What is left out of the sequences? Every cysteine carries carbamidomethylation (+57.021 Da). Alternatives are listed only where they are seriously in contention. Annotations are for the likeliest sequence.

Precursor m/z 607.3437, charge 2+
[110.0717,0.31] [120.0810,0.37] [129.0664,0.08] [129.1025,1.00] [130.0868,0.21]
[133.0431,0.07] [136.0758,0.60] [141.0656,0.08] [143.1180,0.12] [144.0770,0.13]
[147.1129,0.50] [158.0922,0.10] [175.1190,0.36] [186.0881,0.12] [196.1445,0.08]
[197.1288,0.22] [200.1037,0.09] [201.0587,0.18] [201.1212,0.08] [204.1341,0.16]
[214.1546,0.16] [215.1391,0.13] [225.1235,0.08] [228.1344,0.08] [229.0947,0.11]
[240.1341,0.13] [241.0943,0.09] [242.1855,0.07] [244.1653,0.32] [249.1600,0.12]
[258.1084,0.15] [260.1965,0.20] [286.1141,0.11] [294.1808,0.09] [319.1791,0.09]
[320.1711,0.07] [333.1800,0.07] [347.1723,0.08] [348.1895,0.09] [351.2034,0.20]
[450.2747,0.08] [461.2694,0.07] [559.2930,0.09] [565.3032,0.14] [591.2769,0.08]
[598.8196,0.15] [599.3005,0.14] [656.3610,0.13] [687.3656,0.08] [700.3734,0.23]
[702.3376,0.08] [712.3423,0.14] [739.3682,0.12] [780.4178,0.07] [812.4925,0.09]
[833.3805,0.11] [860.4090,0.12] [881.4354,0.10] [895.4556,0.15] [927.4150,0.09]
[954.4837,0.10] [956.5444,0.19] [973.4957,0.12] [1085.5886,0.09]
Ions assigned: y1-H2O 129.1025, y1-NH3 130.0868, y1 147.1129, b2-H2O 240.1341, y2-H2O 242.1855, y2 260.1965, parent-NH3++ 598.8196, y8 812.4925, b10 954.4837, y10 956.5444, y11 1085.5886
Rank 1: KESGPLGEGVLK - probable
Molecular formula: C53H92N14O18
Theoretical neutral mass: 1212.6714 Da
Taxon: Tenebrio molitor
Residues the ladder does not order: S3-G4, P5-V10

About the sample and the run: The specimen is from Tenebrio molitor. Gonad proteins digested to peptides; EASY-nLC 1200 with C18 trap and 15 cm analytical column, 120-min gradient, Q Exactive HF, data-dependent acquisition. Sample details: material: ovary; time: 1 days post-eclosion. The proteins had been digested by trypsin. Acquisition: HCD on Q Exactive HF.